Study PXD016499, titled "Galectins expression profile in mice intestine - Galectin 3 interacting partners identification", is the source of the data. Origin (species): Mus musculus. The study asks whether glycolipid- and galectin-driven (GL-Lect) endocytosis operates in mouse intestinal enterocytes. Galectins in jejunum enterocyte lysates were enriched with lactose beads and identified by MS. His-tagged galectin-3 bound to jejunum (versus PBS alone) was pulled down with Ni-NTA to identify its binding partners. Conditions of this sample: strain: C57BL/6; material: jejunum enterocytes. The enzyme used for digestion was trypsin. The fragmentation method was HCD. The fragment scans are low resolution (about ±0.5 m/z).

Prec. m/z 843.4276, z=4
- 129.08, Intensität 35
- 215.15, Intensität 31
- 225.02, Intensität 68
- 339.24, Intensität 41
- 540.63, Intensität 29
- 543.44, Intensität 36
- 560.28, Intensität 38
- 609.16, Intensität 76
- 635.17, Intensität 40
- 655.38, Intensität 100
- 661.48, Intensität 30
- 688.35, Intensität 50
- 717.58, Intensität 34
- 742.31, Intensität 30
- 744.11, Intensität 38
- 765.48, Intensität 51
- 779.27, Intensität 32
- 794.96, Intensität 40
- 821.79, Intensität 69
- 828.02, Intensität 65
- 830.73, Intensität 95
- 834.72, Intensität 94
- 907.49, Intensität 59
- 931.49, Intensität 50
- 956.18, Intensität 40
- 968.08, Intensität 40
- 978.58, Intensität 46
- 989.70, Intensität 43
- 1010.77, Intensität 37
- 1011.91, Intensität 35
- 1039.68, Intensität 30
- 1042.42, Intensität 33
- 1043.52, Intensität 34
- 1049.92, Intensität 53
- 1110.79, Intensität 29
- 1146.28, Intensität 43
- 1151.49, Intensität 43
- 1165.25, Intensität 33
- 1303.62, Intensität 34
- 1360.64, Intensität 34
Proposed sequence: SHNVTLIDEAAQNYKVQIESQAQDLGQKDK
Conf.: probable
Competing matches: none in contention
Elemental formula: C143H232N42O52 | Theoretical neutral mass: 3369.6801 Da | Precursor error: +0.4 ppm | Explained intensity: 32% | Bonds covered: 10 of 29 | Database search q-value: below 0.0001 | From protein: E3 ubiquitin-protein ligase TRIM31 (Trim31, Q8R0K2) | Species: Mus musculus | Neutral mass: 3369.681 Da
Assigned peaks: 225.02 is b2+ | 765.48 is b7+ | 931.49 is y8+ | 688.35 is y6+ | 978.58 is y26+++ | 1146.28 is y20++ | 1151.49 is b11+ | 989.70 is y17++ | 339.24 is b3+ | 129.08 is y1-H2O+ | 1303.62 is y23++ | 1360.64 is y24++ | 1110.79 is y19++ | 540.63 is b10++